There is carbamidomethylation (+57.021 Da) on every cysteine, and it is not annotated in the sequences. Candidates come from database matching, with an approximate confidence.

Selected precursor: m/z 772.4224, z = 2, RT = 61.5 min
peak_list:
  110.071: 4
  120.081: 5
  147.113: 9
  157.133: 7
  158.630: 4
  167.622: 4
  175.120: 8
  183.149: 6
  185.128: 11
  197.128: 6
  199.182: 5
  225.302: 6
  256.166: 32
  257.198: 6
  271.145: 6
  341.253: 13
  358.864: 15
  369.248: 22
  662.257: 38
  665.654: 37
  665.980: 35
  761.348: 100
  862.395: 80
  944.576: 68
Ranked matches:
- LAAILSLTPEQMEK (fairly high, 90%)
Calculated mass: 1542.8327 Da; Matched intensity: 52%; Backbone bonds with an ion: 6 of 13; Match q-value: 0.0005; Taxon: Chlamydomonas reinhardtii; Observed mass: 1542.830 Da
Peak identities: 761.348 -> y6 | 862.395 -> y7 | 256.166 -> b3 | 369.248 -> b4 | 341.253 -> a4 | 185.128 -> b2 | 147.113 -> y1 | 157.133 -> a2

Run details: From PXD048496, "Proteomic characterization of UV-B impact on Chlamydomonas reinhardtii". The sample was prepared from Chlamydomonas reinhardtii. Sample conditions: material: cells, membrane-enriched pellet; treatment: UV-B; time: 16 h; medium: High Salt Medium. Proteins were digested with trypsin. Note that the instrument was Q Exactive HF.